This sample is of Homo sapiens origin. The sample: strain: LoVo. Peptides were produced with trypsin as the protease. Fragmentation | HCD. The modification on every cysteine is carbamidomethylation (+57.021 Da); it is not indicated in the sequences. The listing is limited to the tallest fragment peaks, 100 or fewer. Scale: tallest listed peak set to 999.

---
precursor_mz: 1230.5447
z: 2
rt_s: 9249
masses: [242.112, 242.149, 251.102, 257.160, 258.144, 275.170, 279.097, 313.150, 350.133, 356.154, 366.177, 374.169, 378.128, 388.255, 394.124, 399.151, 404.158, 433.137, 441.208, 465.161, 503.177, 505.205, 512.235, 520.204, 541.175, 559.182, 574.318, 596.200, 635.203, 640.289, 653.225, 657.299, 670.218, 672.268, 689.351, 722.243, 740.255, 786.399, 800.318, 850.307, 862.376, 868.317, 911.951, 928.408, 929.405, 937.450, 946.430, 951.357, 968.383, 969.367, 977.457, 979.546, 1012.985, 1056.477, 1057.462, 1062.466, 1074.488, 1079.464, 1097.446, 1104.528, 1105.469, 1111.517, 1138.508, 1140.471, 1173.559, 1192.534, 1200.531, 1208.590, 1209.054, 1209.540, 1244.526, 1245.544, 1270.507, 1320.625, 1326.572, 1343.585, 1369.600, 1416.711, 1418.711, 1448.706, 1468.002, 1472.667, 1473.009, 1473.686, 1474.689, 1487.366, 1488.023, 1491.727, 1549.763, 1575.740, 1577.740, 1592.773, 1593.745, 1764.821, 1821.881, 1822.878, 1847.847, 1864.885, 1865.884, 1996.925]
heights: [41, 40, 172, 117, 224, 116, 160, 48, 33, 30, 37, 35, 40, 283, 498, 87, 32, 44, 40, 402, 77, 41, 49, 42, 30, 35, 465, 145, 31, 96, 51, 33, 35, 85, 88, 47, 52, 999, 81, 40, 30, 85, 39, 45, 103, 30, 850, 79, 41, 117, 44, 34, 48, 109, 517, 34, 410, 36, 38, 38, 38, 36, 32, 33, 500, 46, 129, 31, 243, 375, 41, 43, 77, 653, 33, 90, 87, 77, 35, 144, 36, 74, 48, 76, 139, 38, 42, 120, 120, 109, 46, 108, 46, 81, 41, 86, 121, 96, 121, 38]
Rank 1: DYDAMGSQTK[Carbamyl]FVQCPDGELQK
Estimated confidence: very high
Molecular formula: C103H158N28O38S2
Monoisotopic mass: 2459.0733 Da
Mass error: +0.6 ppm
Share of listed intensity explained: 71%
Backbone bonds with an ion: 17 of 20
Order not fixed by the main ion series: D1-Y2, G17-E18, Q20-K21
Annotation:
275.170,y2
388.255,y3
574.318,y5
689.351,y6
786.399,y7
946.430,y8
1074.488,y9
1173.559,y10
1320.625,y11
1491.727,y12
1592.773,y13
1864.885,y16
279.097,b2
394.124,b3
465.161,b4
596.200,b5
653.225,b6
740.255,b7
868.317,b8
969.367,b9
1140.471,b10
257.160,y2-H2O
258.144,y2-NH3
929.405,y8-NH3
1056.477,y9-H2O
1057.462,y9-NH3
1474.689,y12-NH3
1575.740,y13-NH3
1847.847,y16-NH3
722.243,b7-H2O
850.307,b8-H2O
951.357,b9-H2O
1270.507,b11-NH3
251.102,a2
242.149,internal-LQ
350.133,internal-YDA
374.169,internal-GSQT
399.151,internal-PDGE
404.158,internal-MGSQ
512.235,internal-PDGEL
640.289,internal-PDGELQ
1865.884,y16 iso1